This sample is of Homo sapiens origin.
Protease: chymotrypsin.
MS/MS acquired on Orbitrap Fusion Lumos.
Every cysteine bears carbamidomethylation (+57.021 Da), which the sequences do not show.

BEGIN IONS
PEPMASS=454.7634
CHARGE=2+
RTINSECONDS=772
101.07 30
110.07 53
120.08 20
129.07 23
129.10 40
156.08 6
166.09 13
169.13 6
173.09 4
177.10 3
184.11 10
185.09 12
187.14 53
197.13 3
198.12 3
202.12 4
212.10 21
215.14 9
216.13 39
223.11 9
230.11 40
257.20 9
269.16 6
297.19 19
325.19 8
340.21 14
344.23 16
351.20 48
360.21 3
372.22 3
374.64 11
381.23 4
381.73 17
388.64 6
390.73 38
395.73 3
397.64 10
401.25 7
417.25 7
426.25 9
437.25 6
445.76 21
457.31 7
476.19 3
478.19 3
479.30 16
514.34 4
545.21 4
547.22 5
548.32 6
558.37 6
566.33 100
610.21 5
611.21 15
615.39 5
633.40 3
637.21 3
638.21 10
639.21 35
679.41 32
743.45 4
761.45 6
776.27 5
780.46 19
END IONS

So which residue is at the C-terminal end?
Phenylalanine [F].

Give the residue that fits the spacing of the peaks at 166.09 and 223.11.
The step is 57.02; glycine (G) has residue mass 57.02 and matches it.

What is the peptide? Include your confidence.
GATISKKGF, 0.99

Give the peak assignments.
- 101.07: a2
- 120.08: imm. F
- 129.07: b2
- 166.09: y1
- 173.09: AT internal
- 187.14: TI-CO internal
- 197.13: TI-H2O internal
- 198.12: SK-H2O internal
- 202.12: a3
- 212.10: b3-H2O
- 215.14: TI internal
- 216.13: SK internal
- 223.11: y2
- 230.11: b3
- 257.20: KK internal
- 325.19: b4-H2O
- 340.21: y6^2
- 344.23: SKK internal
- 351.20: y3
- 372.22: b8^2
- 381.73: y7-H2O^2
- 390.73: y7^2
- 401.25: SKKG internal
- 417.25: y8-H2O^2
- 426.25: y8^2
- 445.76: precursor-H2O^2
- 457.31: ISKK internal
- 479.30: y4
- 548.32: y5-H2O
- 566.33: y5
- 679.41: y6
- 743.45: b8
- 780.46: y7